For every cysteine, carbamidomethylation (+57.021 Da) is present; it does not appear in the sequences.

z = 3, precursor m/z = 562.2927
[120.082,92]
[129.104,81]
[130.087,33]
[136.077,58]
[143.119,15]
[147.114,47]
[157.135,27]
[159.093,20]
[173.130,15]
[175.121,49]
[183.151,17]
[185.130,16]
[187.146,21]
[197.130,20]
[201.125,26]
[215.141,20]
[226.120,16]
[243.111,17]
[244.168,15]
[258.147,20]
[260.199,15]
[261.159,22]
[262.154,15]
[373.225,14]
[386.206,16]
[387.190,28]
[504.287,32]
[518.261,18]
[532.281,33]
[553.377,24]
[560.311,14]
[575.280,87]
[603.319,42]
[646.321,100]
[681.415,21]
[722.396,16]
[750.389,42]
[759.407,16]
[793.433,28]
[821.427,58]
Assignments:
mz,ion
147.114,y1 +K
504.287,y5
226.120,b3 +PGA
129.104,y1-H2O
130.087,y1-NH3
646.321,b14-NH3++
Candidate peptides:
#1 PGAPAAGDGKTEQKGGDK via the M+1 peak: 20%
#2 PAKPDPNLYEALDGGK: 15%
More than one peptide fits the precursor and some of the fragments.

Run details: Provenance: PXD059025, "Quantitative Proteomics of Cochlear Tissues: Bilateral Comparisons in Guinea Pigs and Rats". The study's record names Rattus norvegicus and Cavia porcellus. Sample details: run type: fraction series; material: cochlea (whole tissue); health: healthy; extract: SDS-PAGE in-gel trypsin digest; fraction: gel slice 2. The sample was digested using trypsin. Fragmentation: HCD; instrument: Q Exactive.